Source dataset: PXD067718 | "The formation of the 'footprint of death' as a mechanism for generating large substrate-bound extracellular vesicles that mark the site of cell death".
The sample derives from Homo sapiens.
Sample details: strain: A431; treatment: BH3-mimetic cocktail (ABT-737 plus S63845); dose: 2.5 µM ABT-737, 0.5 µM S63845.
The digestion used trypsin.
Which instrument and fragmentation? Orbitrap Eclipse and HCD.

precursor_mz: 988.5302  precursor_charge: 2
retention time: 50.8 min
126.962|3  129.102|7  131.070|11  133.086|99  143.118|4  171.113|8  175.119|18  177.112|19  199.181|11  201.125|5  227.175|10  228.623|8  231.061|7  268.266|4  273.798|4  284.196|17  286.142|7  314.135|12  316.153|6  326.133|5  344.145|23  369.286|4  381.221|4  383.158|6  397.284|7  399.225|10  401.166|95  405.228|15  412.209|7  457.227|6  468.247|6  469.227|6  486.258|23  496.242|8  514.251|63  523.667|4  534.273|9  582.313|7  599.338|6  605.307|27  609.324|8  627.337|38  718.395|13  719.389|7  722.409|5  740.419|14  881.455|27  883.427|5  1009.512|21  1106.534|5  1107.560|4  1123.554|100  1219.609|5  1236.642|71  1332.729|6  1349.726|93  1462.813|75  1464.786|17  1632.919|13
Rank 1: DDIGIILINQYIAEMVR
Conf.: 0.99
Modified residues: none
Chemical formula: C88H146N22O27S
Monoisotopic mass: 1975.0448 Da
Explained intensity: 78%
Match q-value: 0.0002
From protein: V-type proton ATPase subunit F (ATP6V1F, Q16864)
Species: Homo sapiens
Order not fixed by the main ion series: M15-V16
Peak assignments:
| m/z | ion |
|---|---|
| 175.119 | y1 +R |
| 405.228 | y3 +MV |
| 534.273 | y4 +E |
| 605.307 | y5 +A |
| 718.395 | y6 +I |
| 881.455 | y7 +Y |
| 1009.512 | y8 +Q |
| 1123.554 | y9 +N |
| 1236.642 | y10 +I |
| 1349.726 | y11 +L |
| 1462.813 | y12 +I |
| 1632.919 | y14 +GI |
| 231.061 | b2 +DD |
| 344.145 | b3 +I |
| 401.166 | b4 +G |
| 514.251 | b5 +I |
| 627.337 | b6 +I |
| 740.419 | b7 +L |
| 1106.534 | y9-NH3 |
| 1219.609 | y10-NH3 |
| 326.133 | b3-H2O |
| 383.158 | b4-H2O |
| 496.242 | b5-H2O |
| 609.324 | b6-H2O |
| 722.409 | b7-H2O |
| 316.153 | a3 |
| 486.258 | a5 |
| 599.338 | a6 |
| 143.118 | int IG-CO |
| 171.113 | int IG |
| 199.181 | int II-CO |
| 227.175 | int II |
| 284.196 | int IGI |
| 286.142 | int DIG |
| 397.284 | int IGII |
| 399.225 | int DIGI |